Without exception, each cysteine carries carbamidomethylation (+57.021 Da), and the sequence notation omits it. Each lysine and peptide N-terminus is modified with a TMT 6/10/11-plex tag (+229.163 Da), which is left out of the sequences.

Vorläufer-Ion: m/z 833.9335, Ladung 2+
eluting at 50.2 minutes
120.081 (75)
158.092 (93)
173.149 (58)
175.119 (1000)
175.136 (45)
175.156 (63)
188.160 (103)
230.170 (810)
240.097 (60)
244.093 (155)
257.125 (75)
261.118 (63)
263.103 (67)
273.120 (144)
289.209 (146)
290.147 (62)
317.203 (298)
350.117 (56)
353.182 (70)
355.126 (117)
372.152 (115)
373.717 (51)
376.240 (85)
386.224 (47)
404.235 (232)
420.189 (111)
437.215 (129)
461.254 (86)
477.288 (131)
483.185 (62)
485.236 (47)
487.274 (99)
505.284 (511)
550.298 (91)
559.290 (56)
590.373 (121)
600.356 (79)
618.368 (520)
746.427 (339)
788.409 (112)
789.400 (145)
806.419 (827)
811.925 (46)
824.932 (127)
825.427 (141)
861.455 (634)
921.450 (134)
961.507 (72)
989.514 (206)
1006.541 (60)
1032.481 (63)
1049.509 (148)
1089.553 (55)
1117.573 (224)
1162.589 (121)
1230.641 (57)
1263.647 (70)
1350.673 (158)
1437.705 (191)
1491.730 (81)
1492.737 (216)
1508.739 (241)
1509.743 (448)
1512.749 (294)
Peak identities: 175.119 (y1 +R), 290.147 (y2 +D), 437.215 (y3 +F), 550.298 (y4 +L), 806.419 (y6 +QQ), 921.450 (y7 +D), 1049.509 (y8 +Q), 1162.589 (y9 +I), 1263.647 (y10 +T), 1350.673 (y11 +S), 317.203 (b1 +S), 404.235 (b2 +S), 505.284 (b3 +T), 618.368 (b4 +I), 746.427 (b5 +Q), 861.455 (b6 +D), 989.514 (b7 +Q), 1117.573 (b8 +Q), 158.092 (y1-NH3), 273.120 (y2-NH3), 420.189 (y3-NH3), 788.409 (y6-H2O), 1032.481 (y8-NH3), 386.224 (b2-H2O), 487.274 (b3-H2O), 600.356 (b4-H2O), 289.209 (a1), 376.240 (a2), 477.288 (a3), 590.373 (a4), 824.932 (precursor-H2O^2), 825.427 (precursor-NH3^2), 244.093 (QD internal), 257.125 (QQ internal), 263.103 (FD internal), 372.152 (QDQ internal), 485.236 (IQDQ internal), 120.081 (imm. F), 230.170 (whole tag)
Putative peptide: SSTIQDQQLFDR, probability 99%
Mods: only the fixed ones | Explained intensity: 75% | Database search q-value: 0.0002 | Precursor neutral mass: 1665.852 Da

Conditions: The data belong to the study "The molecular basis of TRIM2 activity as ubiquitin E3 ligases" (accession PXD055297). The study's record names Homo sapiens and Mus musculus. The study identifies ubiquitination substrates of the E3 ligase TRIM2 with ubiquitin-specific proximity labelling and TMT proteomics in transfected HEK293-T cells, maps TMEM106B ubiquitination sites and interactors, and profiles the full proteome of wild type versus TRIM2/TRIM3 double knockout mouse stem cell-derived neurons. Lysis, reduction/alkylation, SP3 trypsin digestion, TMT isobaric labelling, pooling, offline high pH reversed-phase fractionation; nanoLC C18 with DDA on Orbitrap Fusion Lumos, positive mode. Sample conditions: method: TMT isobaric labelling, high pH reversed-phase fractionation, nanoLC-MS/MS DDA; fraction: fraction 7. Proteins were proteolysed with trypsin. Fragmentation | HCD.